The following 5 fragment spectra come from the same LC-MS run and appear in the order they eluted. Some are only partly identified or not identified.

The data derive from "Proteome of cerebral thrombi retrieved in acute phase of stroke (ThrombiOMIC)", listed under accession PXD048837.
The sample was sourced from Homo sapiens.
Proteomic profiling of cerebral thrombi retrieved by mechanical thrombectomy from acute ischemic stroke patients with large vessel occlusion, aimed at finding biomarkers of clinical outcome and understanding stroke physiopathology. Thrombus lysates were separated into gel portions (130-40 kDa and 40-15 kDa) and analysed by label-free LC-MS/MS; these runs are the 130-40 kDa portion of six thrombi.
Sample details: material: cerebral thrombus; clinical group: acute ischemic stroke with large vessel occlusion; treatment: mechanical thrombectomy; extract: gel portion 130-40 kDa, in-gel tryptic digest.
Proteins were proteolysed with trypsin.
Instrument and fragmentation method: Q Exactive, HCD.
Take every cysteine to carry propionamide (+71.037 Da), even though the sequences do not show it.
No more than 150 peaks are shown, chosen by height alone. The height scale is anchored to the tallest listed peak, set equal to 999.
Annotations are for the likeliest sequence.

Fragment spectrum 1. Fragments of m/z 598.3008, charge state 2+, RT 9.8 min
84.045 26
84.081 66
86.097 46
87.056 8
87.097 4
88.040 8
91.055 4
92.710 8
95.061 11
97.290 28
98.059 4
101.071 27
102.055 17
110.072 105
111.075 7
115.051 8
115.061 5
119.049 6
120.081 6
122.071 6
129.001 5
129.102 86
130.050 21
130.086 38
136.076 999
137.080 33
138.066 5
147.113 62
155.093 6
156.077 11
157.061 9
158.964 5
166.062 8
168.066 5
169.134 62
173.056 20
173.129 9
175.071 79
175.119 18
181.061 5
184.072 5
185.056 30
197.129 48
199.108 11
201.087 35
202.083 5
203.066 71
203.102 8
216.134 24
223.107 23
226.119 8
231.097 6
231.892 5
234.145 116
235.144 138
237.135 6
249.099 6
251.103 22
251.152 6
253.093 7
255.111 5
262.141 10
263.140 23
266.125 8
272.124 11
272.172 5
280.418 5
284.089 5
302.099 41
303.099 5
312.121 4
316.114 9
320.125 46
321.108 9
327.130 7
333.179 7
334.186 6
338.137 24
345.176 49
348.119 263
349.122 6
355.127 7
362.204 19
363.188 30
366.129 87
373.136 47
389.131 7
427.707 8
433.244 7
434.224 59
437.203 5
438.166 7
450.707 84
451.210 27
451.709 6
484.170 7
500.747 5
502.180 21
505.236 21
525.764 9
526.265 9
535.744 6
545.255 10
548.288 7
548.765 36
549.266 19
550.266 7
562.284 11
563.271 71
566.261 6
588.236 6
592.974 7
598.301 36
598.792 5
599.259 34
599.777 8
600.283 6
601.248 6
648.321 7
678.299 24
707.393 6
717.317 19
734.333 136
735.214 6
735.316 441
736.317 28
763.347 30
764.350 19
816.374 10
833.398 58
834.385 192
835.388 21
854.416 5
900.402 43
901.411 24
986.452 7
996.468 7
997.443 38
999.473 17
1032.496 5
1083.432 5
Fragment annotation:
  84.08 immonium K-17
  88.04 immonium D
  110.07 immonium H
  111.08 immonium H isotope
  129.10 y(1)-18
  130.09 y(1)-17
  147.11 y(1)
  169.13 a(2)
  197.13 b(2)
  216.13 y(2)-18
  234.15 y(2)
  266.13 y(5)-18^2
  450.71 y(8)^2
  451.21 y(8)^2 isotope
  451.71 y(8)^2 2nd isotope
  548.29 b(5)
  548.77 y(10)^2
  549.27 y(10)^2 isotope
  598.30 prec^2
  648.32 y(6)
  763.35 y(7)
  764.35 y(7) isotope
  900.40 y(8)
  901.41 y(8) isotope
  999.47 y(9)
Call: VPVHDVT[+27.9949]DASK
Confidence: speculative

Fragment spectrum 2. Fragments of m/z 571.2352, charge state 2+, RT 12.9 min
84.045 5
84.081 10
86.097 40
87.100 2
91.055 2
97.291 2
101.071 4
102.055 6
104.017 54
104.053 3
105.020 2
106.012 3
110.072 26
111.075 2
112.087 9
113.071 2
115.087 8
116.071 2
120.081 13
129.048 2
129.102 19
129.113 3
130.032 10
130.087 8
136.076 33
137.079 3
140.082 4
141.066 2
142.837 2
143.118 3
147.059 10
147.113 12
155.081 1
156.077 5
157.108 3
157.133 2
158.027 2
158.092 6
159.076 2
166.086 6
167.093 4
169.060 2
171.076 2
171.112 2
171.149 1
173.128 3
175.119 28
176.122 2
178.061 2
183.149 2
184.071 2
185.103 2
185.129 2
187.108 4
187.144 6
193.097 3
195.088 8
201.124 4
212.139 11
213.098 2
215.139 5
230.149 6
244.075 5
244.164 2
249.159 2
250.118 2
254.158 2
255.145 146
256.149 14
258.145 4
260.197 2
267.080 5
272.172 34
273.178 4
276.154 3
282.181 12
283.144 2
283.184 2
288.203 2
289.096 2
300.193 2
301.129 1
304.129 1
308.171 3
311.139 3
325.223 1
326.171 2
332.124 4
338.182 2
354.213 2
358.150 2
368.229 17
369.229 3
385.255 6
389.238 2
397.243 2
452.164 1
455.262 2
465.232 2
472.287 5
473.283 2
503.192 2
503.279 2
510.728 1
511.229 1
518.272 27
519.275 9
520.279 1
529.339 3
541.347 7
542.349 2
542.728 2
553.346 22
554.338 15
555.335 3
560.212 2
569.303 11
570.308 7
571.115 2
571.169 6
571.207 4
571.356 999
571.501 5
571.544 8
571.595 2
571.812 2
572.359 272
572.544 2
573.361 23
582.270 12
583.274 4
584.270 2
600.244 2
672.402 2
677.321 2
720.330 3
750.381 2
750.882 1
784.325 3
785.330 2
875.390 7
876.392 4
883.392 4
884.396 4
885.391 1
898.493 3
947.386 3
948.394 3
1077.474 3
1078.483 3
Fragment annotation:
  104.05 immonium M
  110.07 immonium H
  111.08 immonium H isotope
  112.09 immonium R-17
  129.11 immonium R
  136.08 immonium Y
  137.08 immonium Y isotope
  157.11 y(1)-18
  158.09 y(1)-17
  167.09 a(2)
  175.12 y(1)
  176.12 y(1) isotope
  195.09 b(2)
  338.18 y(2)
  358.15 b(3)
  510.73 y(8)-64^2
  511.23 y(8)-64^2 isotope
  518.27 y(4)-64
  519.28 y(4)-64 isotope
  520.28 y(4)-64 2nd isotope
  542.73 y(8)^2
  560.21 b(5)
  582.27 y(4)
  583.27 y(4) isotope
  720.33 y(6)-64
  784.33 y(6)
  785.33 y(6) isotope
  883.39 y(7)-64
  884.40 y(7)-64 isotope
  885.39 y(7)-64 2nd isotope
  947.39 y(7)
  948.39 y(7) isotope
Call: GHYSDPM[+15.9949]YR
Confidence: tentative

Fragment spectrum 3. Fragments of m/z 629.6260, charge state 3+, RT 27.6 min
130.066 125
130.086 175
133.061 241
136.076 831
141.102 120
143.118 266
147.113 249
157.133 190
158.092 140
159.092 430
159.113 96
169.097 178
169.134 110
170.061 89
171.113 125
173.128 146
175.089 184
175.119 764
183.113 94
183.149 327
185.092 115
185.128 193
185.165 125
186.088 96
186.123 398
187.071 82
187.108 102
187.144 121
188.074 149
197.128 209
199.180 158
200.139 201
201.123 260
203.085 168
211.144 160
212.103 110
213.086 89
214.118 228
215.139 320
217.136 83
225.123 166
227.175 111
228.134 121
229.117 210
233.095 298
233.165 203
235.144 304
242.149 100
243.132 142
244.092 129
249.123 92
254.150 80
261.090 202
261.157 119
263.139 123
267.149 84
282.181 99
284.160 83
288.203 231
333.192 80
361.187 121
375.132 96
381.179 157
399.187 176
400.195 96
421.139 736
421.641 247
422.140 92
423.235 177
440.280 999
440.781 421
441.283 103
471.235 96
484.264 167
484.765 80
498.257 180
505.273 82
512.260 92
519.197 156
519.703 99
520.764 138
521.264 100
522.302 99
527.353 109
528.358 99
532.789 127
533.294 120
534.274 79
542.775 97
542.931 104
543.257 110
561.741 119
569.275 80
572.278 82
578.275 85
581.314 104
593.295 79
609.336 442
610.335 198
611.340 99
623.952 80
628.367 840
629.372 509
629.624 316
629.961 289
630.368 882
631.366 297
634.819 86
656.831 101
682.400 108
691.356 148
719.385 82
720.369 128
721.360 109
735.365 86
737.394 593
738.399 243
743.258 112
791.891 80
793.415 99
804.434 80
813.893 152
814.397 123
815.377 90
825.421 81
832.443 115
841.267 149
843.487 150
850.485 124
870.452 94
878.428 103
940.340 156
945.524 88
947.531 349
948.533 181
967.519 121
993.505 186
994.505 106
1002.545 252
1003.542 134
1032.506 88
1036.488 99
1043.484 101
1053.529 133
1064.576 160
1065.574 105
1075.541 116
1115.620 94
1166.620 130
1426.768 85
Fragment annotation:
  158.09 y(1)-17
  175.12 y(1)
  233.10 a(2)
  261.09 b(2)
  375.13 b(3)
  423.24 y(3)
  505.27 y(4)-17
  522.30 y(4)
  542.93 y(14)^3
  581.31 y(10)^2
  609.34 y(5)
  610.34 y(5) isotope
  611.34 y(5) 2nd isotope
  623.95 prec-17^3
  629.62 prec^3
  629.96 prec^3 isotope
  719.39 y(6)-18
  720.37 y(6)-17
  721.36 y(12)^2
  737.39 y(6)
  738.40 y(6) isotope
  813.89 y(14)^2
  814.40 y(14)^2 isotope
  841.27 b(7)
  850.49 y(7)
  940.34 b(8)
  947.53 y(8)
  948.53 y(8) isotope
Call: MENAELDVPIQSVFTR plus a calcium ion in place of two protons (+37.947 Da), site not determined
Confidence: good
Protein: Thrombospondin-1 (THBS1, P07996); Location: 174-189; Species: Homo sapiens

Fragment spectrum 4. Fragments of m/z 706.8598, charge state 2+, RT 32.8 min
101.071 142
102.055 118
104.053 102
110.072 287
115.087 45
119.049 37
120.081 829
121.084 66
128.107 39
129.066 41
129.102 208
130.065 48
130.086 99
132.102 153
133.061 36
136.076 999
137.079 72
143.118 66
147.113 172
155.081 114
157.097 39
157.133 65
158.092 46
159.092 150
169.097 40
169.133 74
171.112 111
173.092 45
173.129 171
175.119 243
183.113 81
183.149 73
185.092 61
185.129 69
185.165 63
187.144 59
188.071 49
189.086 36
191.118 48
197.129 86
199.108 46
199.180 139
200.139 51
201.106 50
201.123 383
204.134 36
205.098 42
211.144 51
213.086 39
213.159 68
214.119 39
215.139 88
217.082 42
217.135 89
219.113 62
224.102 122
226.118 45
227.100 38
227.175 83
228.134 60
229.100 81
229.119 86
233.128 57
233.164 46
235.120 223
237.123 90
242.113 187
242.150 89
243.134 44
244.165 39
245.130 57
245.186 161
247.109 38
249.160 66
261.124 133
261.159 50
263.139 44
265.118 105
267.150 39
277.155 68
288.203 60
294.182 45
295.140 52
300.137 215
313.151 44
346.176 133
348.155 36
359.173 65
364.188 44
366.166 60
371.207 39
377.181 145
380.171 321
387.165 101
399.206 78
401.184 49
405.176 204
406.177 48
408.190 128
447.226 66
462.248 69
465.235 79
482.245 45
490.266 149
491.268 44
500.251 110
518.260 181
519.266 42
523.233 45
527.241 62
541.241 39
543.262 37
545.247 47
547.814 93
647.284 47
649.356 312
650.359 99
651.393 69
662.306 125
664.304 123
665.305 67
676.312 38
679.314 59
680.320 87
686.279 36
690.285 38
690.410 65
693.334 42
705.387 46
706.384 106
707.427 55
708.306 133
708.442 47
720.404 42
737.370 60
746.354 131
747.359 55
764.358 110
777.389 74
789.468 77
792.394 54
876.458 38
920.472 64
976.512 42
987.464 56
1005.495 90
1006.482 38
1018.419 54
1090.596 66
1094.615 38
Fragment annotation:
  104.05 immonium M
  132.10 y(1)
  136.08 immonium Y
  137.08 immonium Y isotope
  173.13 a(2)
  183.11 b(2)-18
  201.12 b(2)
  224.10 internal PGS-18
  226.12 internal APG
  227.18 y(2)-18
  242.11 internal PGS
  245.19 y(2)
  300.14 internal PMA
  313.15 internal APGS
  346.18 b(3)-18
  348.16 internal TYT-18
  364.19 b(3)
  366.17 internal TYT
  401.18 internal TPMA
  405.18 internal PGSY
  406.18 internal PGSY isotope
  447.23 b(4)-18
  465.24 b(4)
  518.26 internal PGSYL
  519.27 internal PGSYL isotope
  541.24 internal PMAPGS
  649.36 y(6)
  650.36 y(6) isotope
  693.33 b(6)
  746.35 b(7)-18
  747.36 b(7)-18 isotope
  764.36 b(7)
  987.46 b(10)-18
Call: VTYTPMAPGSYLI
Confidence: good
PTMs: none; Protein: Filamin-A (FLNA, P21333); Location: 2485-2497; Species: Homo sapiens; Cleavage: one end was not made by the enzyme

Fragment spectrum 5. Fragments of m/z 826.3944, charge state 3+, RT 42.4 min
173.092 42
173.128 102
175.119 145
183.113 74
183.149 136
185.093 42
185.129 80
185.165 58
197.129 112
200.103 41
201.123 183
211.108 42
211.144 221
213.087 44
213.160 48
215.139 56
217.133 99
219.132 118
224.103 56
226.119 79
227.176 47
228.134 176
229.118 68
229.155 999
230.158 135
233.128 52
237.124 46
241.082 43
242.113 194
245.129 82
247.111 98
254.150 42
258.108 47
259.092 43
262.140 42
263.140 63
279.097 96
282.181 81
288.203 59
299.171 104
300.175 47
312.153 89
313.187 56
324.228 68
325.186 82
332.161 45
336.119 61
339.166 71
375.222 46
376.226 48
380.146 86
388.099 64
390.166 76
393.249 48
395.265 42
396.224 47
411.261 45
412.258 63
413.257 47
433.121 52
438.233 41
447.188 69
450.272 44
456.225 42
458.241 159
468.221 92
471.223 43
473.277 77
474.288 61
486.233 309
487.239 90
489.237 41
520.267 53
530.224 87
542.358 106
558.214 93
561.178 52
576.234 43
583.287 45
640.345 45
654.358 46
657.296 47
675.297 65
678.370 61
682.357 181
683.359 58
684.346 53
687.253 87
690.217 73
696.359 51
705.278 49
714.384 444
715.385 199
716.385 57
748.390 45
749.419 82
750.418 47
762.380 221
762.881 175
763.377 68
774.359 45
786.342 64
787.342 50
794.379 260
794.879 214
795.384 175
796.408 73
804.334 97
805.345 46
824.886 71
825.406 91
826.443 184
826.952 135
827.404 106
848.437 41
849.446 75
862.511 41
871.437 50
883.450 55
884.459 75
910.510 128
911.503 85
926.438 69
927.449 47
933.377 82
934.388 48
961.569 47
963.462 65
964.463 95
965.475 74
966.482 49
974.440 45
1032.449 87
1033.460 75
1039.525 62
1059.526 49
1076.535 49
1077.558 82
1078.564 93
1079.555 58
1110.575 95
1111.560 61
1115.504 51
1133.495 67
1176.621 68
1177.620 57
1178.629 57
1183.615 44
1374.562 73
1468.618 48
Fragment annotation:
  211.14 y(2)-18
  224.10 internal PGS-18
  229.16 y(2)
  230.16 y(2) isotope
  241.08 b(2)-18
  242.11 internal PGS
  254.15 internal GVP
  259.09 b(2)
  332.16 internal SPF
  336.12 internal YDG
  339.17 internal PGSP
  376.23 y(3)
  380.15 internal TYD
  390.17 internal PYE
  393.25 internal VPVP
  438.23 internal PVPGS
  447.19 internal EGPY
  473.28 y(4)
  486.23 internal PGSPF
  487.24 internal PGSPF isotope
  489.24 internal PYEV
  558.21 b(5)-18
  576.23 b(5)
  583.29 internal PGSPFP
  687.25 b(6)-18
  696.36 y(7)-18
  705.28 b(6)
  714.38 y(7)
  715.39 y(7) isotope
  716.39 y(7) 2nd isotope
  786.34 b(7)-18
  787.34 b(7)-18 isotope
  804.33 b(7)
  910.51 y(9)
  933.38 b(8)
  934.39 b(8) isotope
  1032.45 b(9)
  1033.46 b(9) isotope
  1115.50 b(10)-18
  1133.50 b(10)
  1468.62 b(13)
Call: EEGPYEVEVTYDGVPVPGSPFPL
Confidence: firm
PTMs: none; Protein: Filamin-A (FLNA, P21333); Location: 1037-1059; Species: Homo sapiens; Cleavage: one end was not made by the enzyme